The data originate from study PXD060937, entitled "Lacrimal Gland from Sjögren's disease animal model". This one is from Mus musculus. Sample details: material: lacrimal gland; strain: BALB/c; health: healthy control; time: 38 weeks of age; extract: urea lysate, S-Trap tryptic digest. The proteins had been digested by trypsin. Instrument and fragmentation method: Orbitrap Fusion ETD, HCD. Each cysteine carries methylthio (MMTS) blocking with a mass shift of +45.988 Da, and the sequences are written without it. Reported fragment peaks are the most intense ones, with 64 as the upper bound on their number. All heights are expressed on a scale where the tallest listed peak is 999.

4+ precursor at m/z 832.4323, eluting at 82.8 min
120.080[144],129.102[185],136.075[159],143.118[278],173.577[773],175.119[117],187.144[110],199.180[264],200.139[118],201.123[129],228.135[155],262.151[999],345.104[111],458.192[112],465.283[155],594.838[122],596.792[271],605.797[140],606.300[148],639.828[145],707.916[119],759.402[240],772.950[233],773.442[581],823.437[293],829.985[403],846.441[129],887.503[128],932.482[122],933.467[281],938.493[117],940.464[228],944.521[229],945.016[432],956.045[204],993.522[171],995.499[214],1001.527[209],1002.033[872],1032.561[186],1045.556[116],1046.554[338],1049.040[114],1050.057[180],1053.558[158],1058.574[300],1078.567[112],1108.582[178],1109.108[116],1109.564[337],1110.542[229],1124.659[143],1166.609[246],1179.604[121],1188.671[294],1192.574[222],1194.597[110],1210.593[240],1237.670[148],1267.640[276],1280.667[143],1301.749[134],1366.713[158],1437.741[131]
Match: IITHPNFN[+0.9840]GNTLDNDIM[+15.9949]LIKLSSPATLNSR, probability 0.35
Assigned peaks: {"y1+": 175.119, "y2+": 262.151, "y9+": 932.482, "y10+": 1045.556, "y17++": 945.016, "y21++": 1166.609, "b4+": 465.283, "b7+": 823.437, "b9+": 995.499, "b11+": 1210.593, "b11++": 605.797, "y18-H2O++": 993.522, "y19-H2O++": 1050.057, "b11-H2O+": 1192.574, "b11-H2O++": 596.792, "a2+": 199.180, "int. DND": 345.104, "int. LDND": 458.192, "immonium F": 120.080, "b11++ isotope": 606.300}